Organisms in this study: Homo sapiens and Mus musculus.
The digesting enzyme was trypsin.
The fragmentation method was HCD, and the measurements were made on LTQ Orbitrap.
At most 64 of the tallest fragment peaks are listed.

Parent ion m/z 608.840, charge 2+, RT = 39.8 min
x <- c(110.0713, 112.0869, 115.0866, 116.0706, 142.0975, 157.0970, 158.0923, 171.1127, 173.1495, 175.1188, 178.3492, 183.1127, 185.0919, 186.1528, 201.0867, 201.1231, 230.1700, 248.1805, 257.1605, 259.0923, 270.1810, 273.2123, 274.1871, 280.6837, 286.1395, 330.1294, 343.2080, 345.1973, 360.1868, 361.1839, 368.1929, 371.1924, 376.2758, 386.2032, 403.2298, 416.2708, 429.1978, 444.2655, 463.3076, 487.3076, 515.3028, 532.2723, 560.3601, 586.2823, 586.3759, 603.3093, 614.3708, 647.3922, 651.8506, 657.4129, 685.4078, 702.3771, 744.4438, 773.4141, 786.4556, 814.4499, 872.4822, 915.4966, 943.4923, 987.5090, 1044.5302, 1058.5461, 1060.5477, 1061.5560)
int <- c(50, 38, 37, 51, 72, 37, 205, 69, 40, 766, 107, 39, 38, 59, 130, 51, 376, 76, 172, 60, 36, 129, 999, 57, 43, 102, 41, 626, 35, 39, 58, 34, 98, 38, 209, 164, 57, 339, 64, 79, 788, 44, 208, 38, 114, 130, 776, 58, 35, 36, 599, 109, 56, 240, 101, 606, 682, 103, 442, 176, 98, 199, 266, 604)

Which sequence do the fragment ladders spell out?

Given a precursor m/z of 608.840 and a charge of 2+, the neutral mass equals 1215.665 Da.

y series | from C-terminus | start H2O + H+ (19.018):
y1 175.1188: +156.1010 = R
y2 274.1871: +99.0683 = V
y3 403.2298: +129.0427 = E
y4 532.2723: +129.0425 = E
y5 603.3093: +71.0370 = A
y6 702.3771: +99.0678 = V
y7 773.4141: +71.0370 = A
y8 872.4822: +99.0681 = V
MH+ minus the last y ion: 344.19 = D with the terminal +229.16

b series, read from the N-terminus, beginning at a proton (1.007):
b1 345.1973: +344.1900 = D with the terminal +229.16
b2 444.2655: +99.0682 = V
b3 515.3028: +71.0373 = A
b4 614.3708: +99.0680 = V
b5 685.4078: +71.0370 = A
b6 814.4499: +129.0421 = E
b7 943.4923: +129.0424 = E
Remainder from the last b ion to MH+ minus water: 255.17 = possibly R + V (order not shown)

Sequence matched: (tmt)-DVAVAEEVR (theoretical mass 1215.666 Da).

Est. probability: 99%
Annotation:
112.0869 → Imm-R-17
158.0923 → y1-17
171.1127 → int. VA
175.1188 → y1
201.0867 → int. AE
230.1700 → tag ion
257.1605 → y2-17
259.0923 → int. EE
270.1810 → int. VAV
274.1871 → y2
330.1294 → int. AEE
345.1973 → b1
371.1924 → int. AVAE
386.2032 → y3-17
403.2298 → y3
416.2708 → a2
429.1978 → int. VAEE
444.2655 → b2
487.3076 → a3
515.3028 → b3
532.2723 → y4
586.2823 → y5-17
586.3759 → a4
603.3093 → y5
614.3708 → b4
657.4129 → a5
685.4078 → b5
702.3771 → y6
773.4141 → y7
786.4556 → a6
814.4499 → b6
872.4822 → y8
915.4966 → a7
943.4923 → b7